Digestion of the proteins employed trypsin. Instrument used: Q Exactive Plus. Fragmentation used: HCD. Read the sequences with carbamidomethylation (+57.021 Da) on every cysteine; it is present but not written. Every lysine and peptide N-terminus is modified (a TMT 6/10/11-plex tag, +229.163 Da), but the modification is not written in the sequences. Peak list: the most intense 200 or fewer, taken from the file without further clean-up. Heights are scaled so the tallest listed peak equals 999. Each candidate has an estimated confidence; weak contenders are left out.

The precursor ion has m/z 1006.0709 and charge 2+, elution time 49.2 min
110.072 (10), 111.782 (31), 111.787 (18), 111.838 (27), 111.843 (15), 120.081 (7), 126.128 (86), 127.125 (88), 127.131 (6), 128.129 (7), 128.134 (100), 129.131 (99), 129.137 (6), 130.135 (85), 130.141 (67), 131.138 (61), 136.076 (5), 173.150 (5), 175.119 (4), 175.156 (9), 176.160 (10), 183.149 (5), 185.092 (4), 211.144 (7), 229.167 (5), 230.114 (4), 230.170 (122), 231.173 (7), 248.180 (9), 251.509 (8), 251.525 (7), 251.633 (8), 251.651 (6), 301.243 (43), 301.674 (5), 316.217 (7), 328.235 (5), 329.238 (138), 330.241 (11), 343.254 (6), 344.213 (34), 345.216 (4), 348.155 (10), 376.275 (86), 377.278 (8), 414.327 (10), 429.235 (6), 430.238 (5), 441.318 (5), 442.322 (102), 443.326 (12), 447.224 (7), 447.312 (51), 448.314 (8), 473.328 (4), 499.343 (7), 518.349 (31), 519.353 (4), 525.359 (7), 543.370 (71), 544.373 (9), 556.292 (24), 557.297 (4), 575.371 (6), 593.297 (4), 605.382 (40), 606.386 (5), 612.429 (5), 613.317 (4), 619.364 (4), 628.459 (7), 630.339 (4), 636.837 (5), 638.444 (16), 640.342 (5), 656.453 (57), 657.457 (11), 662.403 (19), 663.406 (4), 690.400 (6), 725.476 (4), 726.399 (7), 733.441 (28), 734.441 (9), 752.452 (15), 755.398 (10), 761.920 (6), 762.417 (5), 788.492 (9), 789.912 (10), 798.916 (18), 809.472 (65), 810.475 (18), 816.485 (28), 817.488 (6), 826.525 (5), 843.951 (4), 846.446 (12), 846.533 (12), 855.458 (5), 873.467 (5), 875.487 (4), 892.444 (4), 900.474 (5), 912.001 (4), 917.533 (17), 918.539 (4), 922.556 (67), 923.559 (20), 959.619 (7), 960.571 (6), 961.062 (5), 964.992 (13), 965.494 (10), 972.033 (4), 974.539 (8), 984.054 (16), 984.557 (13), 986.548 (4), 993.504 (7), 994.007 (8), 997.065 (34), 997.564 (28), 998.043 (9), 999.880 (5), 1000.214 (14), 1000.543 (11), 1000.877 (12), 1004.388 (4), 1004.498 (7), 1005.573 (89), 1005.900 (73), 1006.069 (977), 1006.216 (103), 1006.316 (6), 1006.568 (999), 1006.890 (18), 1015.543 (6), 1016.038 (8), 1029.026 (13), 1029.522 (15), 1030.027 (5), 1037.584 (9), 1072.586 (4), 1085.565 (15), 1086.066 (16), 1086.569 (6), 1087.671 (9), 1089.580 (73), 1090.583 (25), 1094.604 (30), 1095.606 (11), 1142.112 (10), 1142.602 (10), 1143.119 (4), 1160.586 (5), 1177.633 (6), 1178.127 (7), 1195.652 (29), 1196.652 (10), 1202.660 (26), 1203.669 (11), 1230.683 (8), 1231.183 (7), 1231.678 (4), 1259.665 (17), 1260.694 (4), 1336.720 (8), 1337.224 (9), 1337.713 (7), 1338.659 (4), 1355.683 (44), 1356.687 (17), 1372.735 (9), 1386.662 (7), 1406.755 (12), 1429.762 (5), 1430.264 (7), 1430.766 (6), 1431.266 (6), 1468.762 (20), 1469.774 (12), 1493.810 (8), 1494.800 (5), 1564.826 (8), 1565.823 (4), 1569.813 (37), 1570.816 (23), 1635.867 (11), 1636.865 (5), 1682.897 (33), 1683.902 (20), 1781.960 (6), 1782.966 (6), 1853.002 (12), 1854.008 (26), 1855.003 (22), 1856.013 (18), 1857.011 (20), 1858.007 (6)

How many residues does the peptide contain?
15 residues long.

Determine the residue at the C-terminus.
K, that is, lysine.

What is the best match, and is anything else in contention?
{"VITLCTGDIGFSAAK": "secure, 99%"}

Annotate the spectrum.
imm. F = 120.081, reporter ion = 126.128, reporter ion = 127.125, reporter ion = 127.131, reporter ion = 128.129, reporter ion = 128.134, reporter ion = 129.131, reporter ion = 129.137, reporter ion = 130.135, reporter ion = 130.141, reporter ion = 131.138, internal SAA = 230.114, cleaved tag = 230.170, cleaved tag iso1 = 231.173, a1 = 301.243, b1 = 329.238, b1 iso1 = 330.241, y1 = 376.275, y1 iso1 = 377.278, a2 = 414.327, b2 = 442.322, b2 iso1 = 443.326, y2 = 447.312, y2 iso1 = 448.314, y3 = 518.349, y3 iso1 = 519.353, b3-H2O = 525.359, b3 = 543.370, b3 iso1 = 544.373, y4 = 605.382, y4 iso1 = 606.386, a4 = 628.459, b4-H2O = 638.444, b4 = 656.453, b4 iso1 = 657.457, y5 = 752.452, a5 = 788.492, y6 = 809.472, y6 iso1 = 810.475, b5 = 816.485, b5 iso1 = 817.488, b6 = 917.533, b6 iso1 = 918.539, y7 = 922.556, y7 iso1 = 923.559, prec-H2O++ = 997.065, prec-H2O++ iso1 = 997.564, prec++ = 1006.069, prec++ iso1 = 1006.568, y8 = 1037.584, b8 = 1089.580, b8 iso1 = 1090.583, y9 = 1094.604, y9 iso1 = 1095.606, y10-H2O = 1177.633, y10 = 1195.652, y10 iso1 = 1196.652, b9 = 1202.660, b9 iso1 = 1203.669, y11-NH3 = 1338.659, y11 = 1355.683, y11 iso1 = 1356.687, b11 = 1406.755, y12 = 1468.762, y12 iso1 = 1469.774, b13 = 1564.826, b13 iso1 = 1565.823, y13 = 1569.813, y13 iso1 = 1570.816, b14 = 1635.867, b14 iso1 = 1636.865, y14 = 1682.897, y14 iso1 = 1683.902

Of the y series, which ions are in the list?
y1, y2, y3, y4, y5, y6, y7, y8, y9, y10, y11, y12, y13 and y14.